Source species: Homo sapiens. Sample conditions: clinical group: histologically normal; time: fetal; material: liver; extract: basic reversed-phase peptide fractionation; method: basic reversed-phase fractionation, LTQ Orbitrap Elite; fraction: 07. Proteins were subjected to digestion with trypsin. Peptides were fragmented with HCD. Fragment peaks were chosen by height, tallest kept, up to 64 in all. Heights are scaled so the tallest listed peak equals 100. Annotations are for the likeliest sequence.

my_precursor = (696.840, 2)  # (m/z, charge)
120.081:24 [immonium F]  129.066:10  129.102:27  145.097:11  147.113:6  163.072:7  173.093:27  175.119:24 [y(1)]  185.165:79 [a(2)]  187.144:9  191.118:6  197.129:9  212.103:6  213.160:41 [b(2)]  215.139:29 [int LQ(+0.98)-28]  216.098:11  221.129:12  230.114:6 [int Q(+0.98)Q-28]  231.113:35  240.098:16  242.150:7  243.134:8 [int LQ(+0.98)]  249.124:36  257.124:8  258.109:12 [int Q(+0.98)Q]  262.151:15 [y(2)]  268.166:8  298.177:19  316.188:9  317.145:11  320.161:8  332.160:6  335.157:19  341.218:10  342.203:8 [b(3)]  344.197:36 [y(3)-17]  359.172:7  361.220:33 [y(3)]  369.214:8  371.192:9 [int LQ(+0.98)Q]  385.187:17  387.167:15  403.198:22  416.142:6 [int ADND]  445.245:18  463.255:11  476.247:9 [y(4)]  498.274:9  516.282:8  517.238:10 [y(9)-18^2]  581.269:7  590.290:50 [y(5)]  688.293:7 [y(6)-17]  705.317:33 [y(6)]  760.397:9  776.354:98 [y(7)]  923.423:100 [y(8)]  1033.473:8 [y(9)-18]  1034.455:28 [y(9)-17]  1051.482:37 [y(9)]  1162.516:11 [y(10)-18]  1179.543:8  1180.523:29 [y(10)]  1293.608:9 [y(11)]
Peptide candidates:
1) VLQ(+0.98)QFADNDVSR (99%)
Mods: deamidation on Q3 | Source protein: Peroxisomal multifunctional enzyme type 2 (HSD17B4, P51659) | Taxon: Homo sapiens | Measured neutral mass: 1391.665 Da